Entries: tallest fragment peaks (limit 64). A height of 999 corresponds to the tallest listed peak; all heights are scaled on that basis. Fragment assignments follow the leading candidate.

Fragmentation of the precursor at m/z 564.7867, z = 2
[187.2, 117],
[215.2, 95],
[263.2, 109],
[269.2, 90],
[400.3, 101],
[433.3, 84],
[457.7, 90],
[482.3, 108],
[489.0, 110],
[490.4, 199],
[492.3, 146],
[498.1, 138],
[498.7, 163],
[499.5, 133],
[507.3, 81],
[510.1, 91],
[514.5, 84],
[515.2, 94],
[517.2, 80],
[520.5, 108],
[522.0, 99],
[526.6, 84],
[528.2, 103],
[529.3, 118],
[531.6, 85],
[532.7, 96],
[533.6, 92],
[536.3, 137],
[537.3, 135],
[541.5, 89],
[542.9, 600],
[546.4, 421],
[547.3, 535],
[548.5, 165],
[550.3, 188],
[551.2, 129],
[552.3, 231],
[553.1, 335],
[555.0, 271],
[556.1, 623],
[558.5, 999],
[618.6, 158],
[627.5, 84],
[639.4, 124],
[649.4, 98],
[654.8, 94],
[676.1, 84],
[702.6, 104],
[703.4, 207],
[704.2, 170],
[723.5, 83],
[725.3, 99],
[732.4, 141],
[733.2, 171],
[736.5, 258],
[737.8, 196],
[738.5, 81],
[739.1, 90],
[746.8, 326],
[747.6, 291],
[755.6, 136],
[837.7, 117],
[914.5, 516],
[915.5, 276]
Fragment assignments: [(187.2, "a2"), (215.2, "b2"), (490.4, "y5"), (514.5, "y10^2"), (556.1, "parent-H2O^2"), (627.5, "y6"), (639.4, "b6"), (736.5, "b7"), (914.5, "y9"), (915.5, "y9+i")]
Candidate: TLSSLHPM[Oxidation]GGL (confidence 99%)
Mods: oxidation on M8
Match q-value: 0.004
Protein: CUGBP Elav-like family member 1 (CELF1, Q92879)
Protein positions: 246-256
Species: Homo sapiens
Observed mass: 1127.559 Da
Specificity: one end was not made by the enzyme
Stretches of unproven order: S3-L5, M8-L11

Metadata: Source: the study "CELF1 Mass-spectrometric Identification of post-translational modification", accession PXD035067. In terms of species, the sample is from Homo sapiens. Recorded for this sample: strain: MCF-10A; material: cells, GFP-CELF1 immunoprecipitate gel band; genotype: overexpression of GFP-tagged wild-type CELF1; extract: chymotrypsin digest. Protease for the digest: chymotrypsin. Fragment spectra were generated by CID and measured on Orbitrap Fusion Lumos. Fragment m/z values are accurate only to about 0.5.